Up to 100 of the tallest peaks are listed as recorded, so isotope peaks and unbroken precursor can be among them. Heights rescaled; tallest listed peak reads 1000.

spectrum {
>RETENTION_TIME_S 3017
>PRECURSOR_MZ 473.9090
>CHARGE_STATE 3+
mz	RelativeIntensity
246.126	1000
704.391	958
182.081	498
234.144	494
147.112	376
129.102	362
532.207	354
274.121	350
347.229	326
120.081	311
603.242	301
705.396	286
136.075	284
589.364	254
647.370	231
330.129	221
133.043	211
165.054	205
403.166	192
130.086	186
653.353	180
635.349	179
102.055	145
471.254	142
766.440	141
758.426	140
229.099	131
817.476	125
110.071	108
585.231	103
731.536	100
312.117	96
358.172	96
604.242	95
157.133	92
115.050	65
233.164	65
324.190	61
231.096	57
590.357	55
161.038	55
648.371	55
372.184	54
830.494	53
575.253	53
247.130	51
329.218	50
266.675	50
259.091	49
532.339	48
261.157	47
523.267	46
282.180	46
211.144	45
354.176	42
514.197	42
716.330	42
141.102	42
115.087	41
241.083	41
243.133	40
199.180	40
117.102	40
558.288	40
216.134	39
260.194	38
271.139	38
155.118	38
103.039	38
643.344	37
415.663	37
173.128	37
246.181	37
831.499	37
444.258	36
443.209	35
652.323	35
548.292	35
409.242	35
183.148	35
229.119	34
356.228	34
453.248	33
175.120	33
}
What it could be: {"C[Carbamidomethyl]IEEAIDK[GG]LSK": "99%"}
Mods: carbamidomethylation on C1 and a diglycine remnant of ubiquitin on K8
Chemical formula: C59H102N16O22S
Precursor error: -1.7 ppm
Explained intensity: 63%
Measured neutral mass: 1418.705 Da
Marked peaks: 246.126 -> a2, 704.391 -> y5, 234.144 -> y2, 147.112 -> y1, 129.102 -> y1-H2O, 532.207 -> b4, 274.121 -> b2, 347.229 -> y3, 603.242 -> b5, 705.396 -> y5+i, 589.364 -> y4, 330.129 -> EEA internal, 133.043 -> a1, 403.166 -> b3, 130.086 -> y1-NH3, 102.055 -> imm E, 471.254 -> IDK[GG] internal, 817.476 -> y6, 585.231 -> b5-H2O, 312.117 -> EEA-H2O internal, 358.172 -> DK[GG] internal, 604.242 -> b5+i, 231.096 -> EE-CO internal, 247.130 -> a2+i, 329.218 -> y3-H2O, 259.091 -> EE internal, 514.197 -> b4-H2O, 716.330 -> b6, 241.083 -> EE-H2O internal, 243.133 -> IE internal, 558.288 -> DK[GG]LS internal, 216.134 -> y2-H2O, 409.242 -> y6^2, 229.119 -> ID internal, 356.228 -> K[GG]L internal

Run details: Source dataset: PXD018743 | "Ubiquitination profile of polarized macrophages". The material is from Mus musculus. The study profiles protein ubiquitination in mouse macrophages polarized by different stimuli. Macrophages treated with PBS (control), LPS (pro-inflammatory) or IL-4 (alternative stimulation) were subjected to ubiquitin-remnant (K-ε-GG) peptide enrichment and label-free LC-MS/MS, one run per condition. The proteins had been digested by trypsin. Precursors were fragmented using HCD; instrument: Q Exactive.